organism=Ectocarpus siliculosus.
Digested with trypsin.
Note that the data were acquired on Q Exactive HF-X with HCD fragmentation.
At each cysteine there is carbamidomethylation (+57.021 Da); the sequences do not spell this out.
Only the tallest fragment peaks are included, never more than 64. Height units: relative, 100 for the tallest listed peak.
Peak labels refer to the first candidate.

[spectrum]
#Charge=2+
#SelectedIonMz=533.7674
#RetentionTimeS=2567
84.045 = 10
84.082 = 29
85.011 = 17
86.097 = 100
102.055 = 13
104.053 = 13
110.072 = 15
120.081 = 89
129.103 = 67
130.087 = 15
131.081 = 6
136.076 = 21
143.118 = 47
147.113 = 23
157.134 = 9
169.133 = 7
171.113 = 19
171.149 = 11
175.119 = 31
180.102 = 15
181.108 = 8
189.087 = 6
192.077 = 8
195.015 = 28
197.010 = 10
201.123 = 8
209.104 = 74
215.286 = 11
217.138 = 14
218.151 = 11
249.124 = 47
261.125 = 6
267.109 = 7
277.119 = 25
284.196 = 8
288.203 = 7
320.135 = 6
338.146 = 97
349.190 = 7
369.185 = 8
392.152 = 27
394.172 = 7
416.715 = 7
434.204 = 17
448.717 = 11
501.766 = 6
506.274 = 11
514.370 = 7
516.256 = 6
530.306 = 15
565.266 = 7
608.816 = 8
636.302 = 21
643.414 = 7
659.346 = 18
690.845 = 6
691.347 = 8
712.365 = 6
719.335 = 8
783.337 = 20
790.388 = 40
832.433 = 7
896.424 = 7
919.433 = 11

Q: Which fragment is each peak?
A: 86.097 L/I immonium | 129.103 y1-H2O | 143.118 a2 | 84.082 K-NH3 immonium | 147.113 y1 | 636.302 y6 | 783.337 y7 | 171.113 b2 | 130.087 y1-NH3 | 104.053 M immonium | 218.151 y2 | 448.717 y8 2+ | 201.123 y2-NH3 | 719.335 y7-CH4SO | 284.196 b3 | 896.424 y8 | 349.190 y3 | 416.715 y8-CH4SO 2+ | 565.266 y5 | 501.766 precursor-CH4SO 2+

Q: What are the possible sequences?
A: GIIM(ox)ATDMAK [very strong, 99%]
Probable co-eluting peptide: FEMEQNLR (2+, m/z 533.75): 175.119 y1 | 277.119 b2 | 288.203 y2 | 530.306 y4 | 659.346 y5 | 790.388 y6 | 919.433 y7